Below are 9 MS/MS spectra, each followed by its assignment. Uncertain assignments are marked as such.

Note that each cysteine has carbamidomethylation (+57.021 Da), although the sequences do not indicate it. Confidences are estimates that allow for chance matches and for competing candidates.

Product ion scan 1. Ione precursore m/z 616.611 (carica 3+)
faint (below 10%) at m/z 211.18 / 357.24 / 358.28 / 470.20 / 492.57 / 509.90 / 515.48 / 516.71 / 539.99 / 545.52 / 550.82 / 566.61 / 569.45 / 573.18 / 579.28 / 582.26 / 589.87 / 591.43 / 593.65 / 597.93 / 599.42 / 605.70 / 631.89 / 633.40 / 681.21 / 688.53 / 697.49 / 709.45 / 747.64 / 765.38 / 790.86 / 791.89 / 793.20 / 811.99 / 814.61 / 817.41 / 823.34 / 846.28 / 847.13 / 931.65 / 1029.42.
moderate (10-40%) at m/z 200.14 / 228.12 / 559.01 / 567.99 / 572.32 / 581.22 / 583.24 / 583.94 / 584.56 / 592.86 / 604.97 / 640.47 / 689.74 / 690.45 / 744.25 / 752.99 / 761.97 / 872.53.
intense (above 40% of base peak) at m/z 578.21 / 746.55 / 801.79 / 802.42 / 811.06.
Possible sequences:
- NLEIVNSS[+79.9663]S[+79.9663]PSSPTKK - outside chance, 25%
- NLEIVNS[+79.9663]SS[+79.9663]PSSPTKK - outside chance, 15%
- NLEIVNSSS[+79.9663]PSS[+79.9663]PTKK - outside chance, 15%
- NLEIVNSSS[+79.9663]PS[+79.9663]SPTKK - outside chance, 15%
- something else - outside chance, 30%
Same sequence; the site is what is uncertain.
Peak assignments, taking the likeliest candidate: 744.25 -> y7 | 539.99 -> y9^2 | 583.24 -> y10^2 | 640.47 -> y11^2 | 689.74 -> y12^2 | 746.55 -> y13^2 | 811.06 -> y14^2 | 228.12 -> b2 | 357.24 -> b3 | 470.20 -> b4 | 569.45 -> b5 | 688.53 -> b12^2 | 591.43 -> y11-H3PO4^2 | 697.49 -> y13-H3PO4^2 | 761.97 -> y14-H3PO4^2 | 211.18 -> b2-NH3 | 802.42 -> b15-H3PO4^2 | 200.14 -> a2 | 583.94 -> p-H3PO4^3

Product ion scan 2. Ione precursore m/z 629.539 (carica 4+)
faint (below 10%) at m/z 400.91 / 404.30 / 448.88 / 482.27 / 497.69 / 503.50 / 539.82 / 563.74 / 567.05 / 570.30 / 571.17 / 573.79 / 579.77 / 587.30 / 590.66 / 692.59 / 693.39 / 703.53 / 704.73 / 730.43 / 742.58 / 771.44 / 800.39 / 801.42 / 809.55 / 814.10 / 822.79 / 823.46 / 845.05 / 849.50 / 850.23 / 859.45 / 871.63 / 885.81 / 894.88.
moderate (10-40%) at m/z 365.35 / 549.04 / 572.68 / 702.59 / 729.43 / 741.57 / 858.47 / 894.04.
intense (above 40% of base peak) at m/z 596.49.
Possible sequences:
- DGHFLKTSCGS[+79.9663]PNYAAPEVISGK - uncertain, 40%
- DGHFLKT[+79.9663]SCGSPNYAAPEVISGK - outside chance, 35%
- DGHFLKTS[+79.9663]CGSPNYAAPEVISGK - outside chance, 15%
Same sequence; the site is what is uncertain.
Peak assignments, taking the likeliest candidate: 729.43 -> y7 | 365.35 -> y7^2 | 800.39 -> y8 | 570.30 -> b5 | 741.57 -> b13^2 | 822.79 -> b14^2 | 549.04 -> b14^3 | 572.68 -> b15^3 | 894.04 -> b16^2 | 596.49 -> b16^3 | 858.47 -> b15^2 or a8 | 571.17 -> b5+i | 730.43 -> y7+i | 801.42 -> y8+i

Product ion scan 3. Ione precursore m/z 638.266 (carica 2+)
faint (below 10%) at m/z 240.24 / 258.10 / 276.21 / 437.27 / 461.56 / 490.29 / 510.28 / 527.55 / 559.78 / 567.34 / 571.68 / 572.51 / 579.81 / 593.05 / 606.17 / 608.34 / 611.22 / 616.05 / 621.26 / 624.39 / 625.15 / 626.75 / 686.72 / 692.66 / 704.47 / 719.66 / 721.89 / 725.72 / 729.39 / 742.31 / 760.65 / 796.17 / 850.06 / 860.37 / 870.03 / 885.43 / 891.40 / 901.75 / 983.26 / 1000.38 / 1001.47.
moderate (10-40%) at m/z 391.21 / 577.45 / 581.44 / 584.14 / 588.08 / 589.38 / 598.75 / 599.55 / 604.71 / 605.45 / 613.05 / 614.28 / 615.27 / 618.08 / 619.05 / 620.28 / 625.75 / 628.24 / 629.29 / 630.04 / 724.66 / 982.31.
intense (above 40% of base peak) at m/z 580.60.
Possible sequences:
- QQQS[+79.9663]FSVDEK - probable, 95%
Peak assignments: 276.21 -> y2 | 391.21 -> y3 | 490.29 -> y4 | 577.45 -> y5 | 891.40 -> y7 | 510.28 -> y8^2 | 885.43 -> b7 | 1000.38 -> b8 | 258.10 -> y2-H2O | 240.24 -> b2-NH3 | 982.31 -> b8-H2O | 589.38 -> p-H3PO4^2 | 629.29 -> p-H2O^2 | 983.26 -> b8-H2O+i

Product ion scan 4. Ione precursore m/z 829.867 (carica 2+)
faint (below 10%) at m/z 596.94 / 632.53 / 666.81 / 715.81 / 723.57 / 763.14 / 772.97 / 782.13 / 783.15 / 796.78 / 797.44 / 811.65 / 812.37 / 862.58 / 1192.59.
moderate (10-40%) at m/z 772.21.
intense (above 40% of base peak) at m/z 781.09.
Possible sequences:
- DLS[+79.9663]ASQDSTKEELR - probable, 90%
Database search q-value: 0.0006
Peak assignments: 632.53 -> y11^2 | 772.21 -> y13^2 | 666.81 -> y12-H3PO4^2 | 723.57 -> y13-H3PO4^2 | 781.09 -> p-H3PO4^2

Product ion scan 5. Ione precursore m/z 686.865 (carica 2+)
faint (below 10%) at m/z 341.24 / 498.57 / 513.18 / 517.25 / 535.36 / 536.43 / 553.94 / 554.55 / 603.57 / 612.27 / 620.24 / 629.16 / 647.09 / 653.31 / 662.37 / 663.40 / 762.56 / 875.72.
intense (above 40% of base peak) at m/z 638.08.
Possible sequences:
- S[+79.9663]VSGSLVKPPPPK - probable, 95%
Peak assignments: 341.24 -> y3 | 535.36 -> y5 | 663.40 -> y6 | 553.94 -> y11^2 | 603.57 -> y12^2 | 612.27 -> b7-H3PO4 | 638.08 -> p-H3PO4^2 | 536.43 -> y5+i

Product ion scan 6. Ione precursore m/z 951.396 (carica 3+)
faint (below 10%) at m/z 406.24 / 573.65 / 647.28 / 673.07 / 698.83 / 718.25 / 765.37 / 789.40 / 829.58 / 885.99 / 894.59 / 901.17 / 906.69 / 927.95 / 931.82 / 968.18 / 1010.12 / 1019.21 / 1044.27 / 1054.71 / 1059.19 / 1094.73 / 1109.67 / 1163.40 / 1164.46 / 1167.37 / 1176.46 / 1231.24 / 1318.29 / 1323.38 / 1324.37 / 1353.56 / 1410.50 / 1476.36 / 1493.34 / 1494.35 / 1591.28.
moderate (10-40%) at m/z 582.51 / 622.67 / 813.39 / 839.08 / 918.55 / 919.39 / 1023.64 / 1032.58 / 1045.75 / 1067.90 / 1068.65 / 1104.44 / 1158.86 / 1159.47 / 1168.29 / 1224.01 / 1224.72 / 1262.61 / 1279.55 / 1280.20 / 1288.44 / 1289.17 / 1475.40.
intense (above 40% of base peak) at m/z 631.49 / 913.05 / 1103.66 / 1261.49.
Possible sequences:
- FEELQAAEEEFST[+79.9663]PPSS[+79.9663]PVFHDAK - uncertain, 40%
- FEELQAAEEEFS[+79.9663]TPPSS[+79.9663]PVFHDAK - outside chance, 25%
- FEELQAAEEEFSTPPS[+79.9663]S[+79.9663]PVFHDAK - outside chance, 15%
- FEELQAAEEEFST[+79.9663]PPS[+79.9663]SPVFHDAK - outside chance, 10%
Same sequence; the site is what is uncertain.
Peak assignments, taking the likeliest candidate: 813.39 -> y7 | 1164.46 -> y10 | 1261.49 -> y11 | 631.49 -> y11^2 | 765.37 -> y13^2 | 839.08 -> y14^2 | 968.18 -> y16^2 | 1032.58 -> y17^2 | 1067.90 -> y18^2 | 1103.66 -> y19^2 | 1167.37 -> y20^2 | 1224.01 -> y21^2 | 1288.44 -> y22^2 | 406.24 -> b3 | 647.28 -> b5 | 718.25 -> b6 | 789.40 -> b7 | 918.55 -> b8 | 1176.46 -> b10 | 1323.38 -> b11 | 1410.50 -> b12 | 1318.29 -> b22^2 | 1163.40 -> y11-H3PO4 | 673.07 -> y12-H3PO4^2 | 1054.71 -> y19-H3PO4^2 | 1279.55 -> y22-H2O^2 | 1159.47 -> b10-NH3 | 927.95 -> b16-H2O^2 | 1109.67 -> b19-H2O^2 | 1262.61 -> y11+i | 1324.37 -> b11+i

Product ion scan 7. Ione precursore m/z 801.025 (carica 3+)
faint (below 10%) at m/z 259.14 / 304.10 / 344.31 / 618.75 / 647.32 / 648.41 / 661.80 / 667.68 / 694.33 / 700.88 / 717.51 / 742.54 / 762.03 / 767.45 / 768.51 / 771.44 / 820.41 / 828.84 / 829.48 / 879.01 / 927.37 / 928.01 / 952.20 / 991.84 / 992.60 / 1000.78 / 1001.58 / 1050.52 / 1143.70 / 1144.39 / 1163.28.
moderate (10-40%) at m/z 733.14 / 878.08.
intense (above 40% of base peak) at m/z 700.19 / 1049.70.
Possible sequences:
- GFVPFVPGS[+79.9663]PTERSSHDLS[+79.9663]KP - outside chance, 30%
- GFVPFVPGS[+79.9663]PTERSS[+79.9663]HDLSKP - outside chance, 25%
- GFVPFVPGS[+79.9663]PTERS[+79.9663]SHDLSKP - outside chance, 20%
- GFVPFVPGS[+79.9663]PT[+79.9663]ERSSHDLSKP - outside chance, 5%
- something else - outside chance, 20%
Same sequence; the site is what is uncertain.
Peak assignments, taking the likeliest candidate: 878.08 -> y15^2 | 927.37 -> y16^2 | 1049.70 -> y18^2 | 700.19 -> y18^3 | 733.14 -> y19^3 | 647.32 -> b6 | 1143.70 -> b20^2 | 828.84 -> y15-H3PO4^2 | 991.84 -> y17-H2O^2 | 768.51 -> p-H3PO4^3 | 648.41 -> b6+i

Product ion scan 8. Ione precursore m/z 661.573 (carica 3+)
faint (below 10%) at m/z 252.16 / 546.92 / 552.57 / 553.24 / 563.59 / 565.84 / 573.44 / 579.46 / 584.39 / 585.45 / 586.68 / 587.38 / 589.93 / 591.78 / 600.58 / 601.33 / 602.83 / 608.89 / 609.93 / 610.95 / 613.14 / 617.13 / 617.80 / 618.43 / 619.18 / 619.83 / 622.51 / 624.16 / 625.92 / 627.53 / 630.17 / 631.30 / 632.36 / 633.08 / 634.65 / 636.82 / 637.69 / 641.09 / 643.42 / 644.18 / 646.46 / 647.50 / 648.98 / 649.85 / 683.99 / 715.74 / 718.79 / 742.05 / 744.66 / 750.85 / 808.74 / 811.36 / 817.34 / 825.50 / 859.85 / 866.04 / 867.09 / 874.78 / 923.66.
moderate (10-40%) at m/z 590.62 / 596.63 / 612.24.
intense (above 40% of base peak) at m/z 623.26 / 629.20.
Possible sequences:
- HNWDLS[+79.9663]SHDGS[+79.9663]SSGSHL - outside chance, 35%
- HNWDLSS[+79.9663]HDGS[+79.9663]SSGSHL - outside chance, 35%
- something else - outside chance, 30%
Same sequence; the site is what is uncertain.
Peak assignments, taking the likeliest candidate: 715.74 -> y13^2 | 553.24 -> b4 | 649.85 -> b11-H3PO4^2 | 612.24 -> b16-H2O^3 or b16-NH3^3 | 629.20 -> p-H3PO4^3

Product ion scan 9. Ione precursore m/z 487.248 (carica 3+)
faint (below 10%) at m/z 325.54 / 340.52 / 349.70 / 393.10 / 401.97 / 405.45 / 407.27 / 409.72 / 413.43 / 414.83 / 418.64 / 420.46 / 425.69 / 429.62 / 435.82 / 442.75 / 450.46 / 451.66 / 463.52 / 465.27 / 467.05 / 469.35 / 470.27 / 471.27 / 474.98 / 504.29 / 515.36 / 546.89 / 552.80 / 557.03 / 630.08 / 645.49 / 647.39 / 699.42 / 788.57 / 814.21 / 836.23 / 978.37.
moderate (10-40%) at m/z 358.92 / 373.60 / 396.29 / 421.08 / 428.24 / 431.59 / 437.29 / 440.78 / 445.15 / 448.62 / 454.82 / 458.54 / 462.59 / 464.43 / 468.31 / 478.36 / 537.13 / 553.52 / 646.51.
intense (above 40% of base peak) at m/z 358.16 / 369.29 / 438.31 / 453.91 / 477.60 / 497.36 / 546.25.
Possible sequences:
- S[+79.9663]PKPSSATAALPPR - favoured, 80%
- SPKPS[+79.9663]SATAALPPR - outside chance, 5%
Same sequence; the site is what is uncertain.
Peak assignments, taking the likeliest candidate: 369.29 -> y3 | 553.52 -> y5 | 393.10 -> b3 | 836.23 -> b8 | 418.64 -> b8^2 | 978.37 -> b10 | 546.25 -> b11^2 | 405.45 -> b9-H3PO4^2 | 445.15 -> b9-H2O^2 | 440.78 -> b10-H3PO4^2 | 497.36 -> b11-H3PO4^2

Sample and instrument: Sample: Arabidopsis thaliana. Guard cell protoplasts stopped with TCA; urea lysis, reduction/alkylation, Lys-C/trypsin digestion, phosphopeptide enrichment by HAMMOC (lactic acid-modified titania); nanoLC-MS/MS on C18, LTQ-Orbitrap, DDA top-10. Peptides were generated by digestion with trypsin. Spectra from LTQ Orbitrap. Fragments were measured at unit resolution, so match them within 0.5 m/z.